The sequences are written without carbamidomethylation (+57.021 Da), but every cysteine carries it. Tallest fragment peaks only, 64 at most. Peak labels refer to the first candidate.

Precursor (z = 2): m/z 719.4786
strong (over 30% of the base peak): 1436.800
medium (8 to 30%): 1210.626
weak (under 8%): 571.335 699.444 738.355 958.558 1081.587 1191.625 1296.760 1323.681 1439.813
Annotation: none made
Top candidate: KLTAVKPIIIDVK
ID confidence: tentative

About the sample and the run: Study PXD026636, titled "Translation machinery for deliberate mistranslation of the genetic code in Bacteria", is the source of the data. The sample was taken from Escherichia coli. Sample details: material: affinity-purified GFP-mCherry reporter protein; extract: trypsin and chymotrypsin digest. Proteins were digested with trypsin. The mass spectrometer was timsTOF Pro.